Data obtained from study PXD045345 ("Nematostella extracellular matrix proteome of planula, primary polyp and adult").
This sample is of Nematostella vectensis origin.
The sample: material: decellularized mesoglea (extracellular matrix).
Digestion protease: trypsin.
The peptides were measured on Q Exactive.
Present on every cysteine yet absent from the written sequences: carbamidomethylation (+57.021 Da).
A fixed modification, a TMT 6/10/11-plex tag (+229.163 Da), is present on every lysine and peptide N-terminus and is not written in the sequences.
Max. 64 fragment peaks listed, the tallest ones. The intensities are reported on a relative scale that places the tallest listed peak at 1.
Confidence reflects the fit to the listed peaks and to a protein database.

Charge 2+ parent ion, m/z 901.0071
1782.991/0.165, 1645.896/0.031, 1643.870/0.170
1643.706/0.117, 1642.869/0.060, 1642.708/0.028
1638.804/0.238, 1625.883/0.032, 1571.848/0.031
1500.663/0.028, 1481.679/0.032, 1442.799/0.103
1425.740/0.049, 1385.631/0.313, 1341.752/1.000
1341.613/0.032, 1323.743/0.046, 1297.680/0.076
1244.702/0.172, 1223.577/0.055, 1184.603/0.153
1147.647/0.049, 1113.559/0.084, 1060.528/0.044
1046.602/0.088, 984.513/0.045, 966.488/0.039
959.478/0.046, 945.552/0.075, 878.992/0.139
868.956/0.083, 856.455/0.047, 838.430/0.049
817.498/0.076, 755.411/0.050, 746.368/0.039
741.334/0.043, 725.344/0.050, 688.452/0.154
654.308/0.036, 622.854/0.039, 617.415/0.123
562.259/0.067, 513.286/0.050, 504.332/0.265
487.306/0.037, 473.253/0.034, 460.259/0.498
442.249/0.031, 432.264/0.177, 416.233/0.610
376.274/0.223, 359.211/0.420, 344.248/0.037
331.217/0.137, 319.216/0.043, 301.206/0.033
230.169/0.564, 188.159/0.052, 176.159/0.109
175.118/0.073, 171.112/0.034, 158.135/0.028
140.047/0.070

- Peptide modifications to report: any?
  Negative.

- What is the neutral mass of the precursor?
  Neutral mass = 2 × (m/z − 1.00728) = 1800.000 Da.

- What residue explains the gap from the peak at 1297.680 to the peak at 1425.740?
  Delta = 128.060; match: glutamine (Q) (residue mass 128.059).

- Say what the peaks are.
  y1 376.274; y2 504.332; y3 617.415; y4 688.452; y5 817.498; y6 945.552; y7 1046.602; y8 1147.647; y9 1244.702; y9^2 622.854; y10 1341.752; y11 1442.799; b1 359.211; b2 460.259; b5 755.411; b6 856.455; b7 984.513; b8 1113.559; b9 1184.603; b10 1297.680; b11 1425.740; y2-17 487.306; y10-18 1323.743; b2-18 442.249; a1 331.217; a2 432.264; internal PPTTQE 654.308; cleaved tag 230.169

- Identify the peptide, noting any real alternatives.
  ETPPTTQEAIQK [secure, 99%]

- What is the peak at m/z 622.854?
  The identity of the m/z 622.854 peak is y9^2: the last 9 residues (PTTQEAIQK), charge 2+.

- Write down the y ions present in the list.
  y1, y2, y3, y4, y5, y6, y7, y8, y9, y10 and y11.

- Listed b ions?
  b1, b2, b5, b6, b7, b8, b9, b10 and b11.

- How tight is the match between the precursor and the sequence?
  Error -2.1 ppm vs. calculated m/z 901.0090.